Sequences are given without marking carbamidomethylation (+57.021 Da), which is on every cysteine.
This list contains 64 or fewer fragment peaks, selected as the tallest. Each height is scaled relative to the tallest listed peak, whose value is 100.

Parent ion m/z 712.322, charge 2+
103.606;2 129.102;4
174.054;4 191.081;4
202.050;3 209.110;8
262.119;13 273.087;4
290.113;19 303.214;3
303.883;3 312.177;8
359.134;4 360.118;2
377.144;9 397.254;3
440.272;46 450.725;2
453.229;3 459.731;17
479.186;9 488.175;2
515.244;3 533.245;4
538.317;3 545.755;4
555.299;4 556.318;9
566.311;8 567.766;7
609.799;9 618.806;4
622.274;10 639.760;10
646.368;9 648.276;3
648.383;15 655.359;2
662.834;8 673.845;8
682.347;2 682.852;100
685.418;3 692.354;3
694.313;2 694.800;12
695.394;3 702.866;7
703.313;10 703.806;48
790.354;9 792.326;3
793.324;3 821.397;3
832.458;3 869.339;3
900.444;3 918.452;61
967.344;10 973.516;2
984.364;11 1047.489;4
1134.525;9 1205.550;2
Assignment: W(diox)ASEPEHDHRK 0.90
Modifications: dioxidation on W1
Calculated mass: 1422.6276 Da
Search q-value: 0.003
Species: Homo sapiens
Measured neutral mass: 1422.629 Da
Residues the ladder does not order: R10-K11
Peaks accounted for: 303.214 = y2; 440.272 = y3; 555.299 = y4; 692.354 = y5; 821.397 = y6; 918.452 = y7; 459.731 = y7++; 1047.489 = y8; 1134.525 = y9; 567.766 = y9++; 1205.550 = y10; 290.113 = b2; 377.144 = b3; 869.339 = b7; 984.364 = b8; 129.102 = y1-H2O; 900.444 = y7-H2O; 450.725 = y7-H2O++; 515.244 = y8-H2O++; 359.134 = b3-H2O; 488.175 = b4-H2O; 191.081 = a1; 262.119 = a2; 703.313 = p-H2O++; 703.806 = p-NH3++; 479.186 = internal PEHD

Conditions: Taxon: Homo sapiens. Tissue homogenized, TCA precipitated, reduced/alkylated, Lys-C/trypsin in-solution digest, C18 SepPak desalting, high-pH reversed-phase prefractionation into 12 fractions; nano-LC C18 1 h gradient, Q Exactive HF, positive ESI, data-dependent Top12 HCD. Recorded for this sample: material: right atrium biopsy; clinical group: mitral valve regurgitation; fraction: 10. Enzyme used for proteolysis: trypsin. These are HCD spectra.